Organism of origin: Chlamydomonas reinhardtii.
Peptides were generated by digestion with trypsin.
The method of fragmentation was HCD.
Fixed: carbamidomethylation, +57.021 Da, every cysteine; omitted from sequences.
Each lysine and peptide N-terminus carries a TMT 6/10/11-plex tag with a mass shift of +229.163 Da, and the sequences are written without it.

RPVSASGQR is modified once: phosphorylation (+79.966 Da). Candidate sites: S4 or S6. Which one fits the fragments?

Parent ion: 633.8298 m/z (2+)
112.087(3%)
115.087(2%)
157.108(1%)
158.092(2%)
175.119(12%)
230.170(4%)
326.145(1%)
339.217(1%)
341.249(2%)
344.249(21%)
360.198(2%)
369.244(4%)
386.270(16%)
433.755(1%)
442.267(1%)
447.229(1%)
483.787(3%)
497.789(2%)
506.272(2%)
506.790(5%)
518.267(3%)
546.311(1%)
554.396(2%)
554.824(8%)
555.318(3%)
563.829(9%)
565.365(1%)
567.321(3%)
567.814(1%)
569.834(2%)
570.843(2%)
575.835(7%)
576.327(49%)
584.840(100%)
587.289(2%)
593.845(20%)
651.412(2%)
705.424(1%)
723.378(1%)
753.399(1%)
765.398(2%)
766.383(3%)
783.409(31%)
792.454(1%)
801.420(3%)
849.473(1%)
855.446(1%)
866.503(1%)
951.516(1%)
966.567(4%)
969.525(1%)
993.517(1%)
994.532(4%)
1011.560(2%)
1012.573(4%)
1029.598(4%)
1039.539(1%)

y4 at 447.229 and y5 at 518.267: consistent with S4, not with S6. The modification sits at S4, so the peptide is RPVS[Phospho]ASGQR.

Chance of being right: 99%
Marked peaks: 584.840 precursor-H3PO4^2+, 783.409 y8-H3PO4, 386.270 b1, 175.119 y1, 230.170 intact tag, 518.267 y5, 112.087 immonium R-NH3, 587.289 y6-H3PO4, 158.092 y1-NH3, 651.412 b4-H3PO4, 497.789 b8-H3PO4^2+, 360.198 y3, 554.396 a3, 866.503 b7-H3PO4, 157.108 y1-H2O, 433.755 b7-H3PO4^2+, 565.365 b3-NH3, 447.229 y4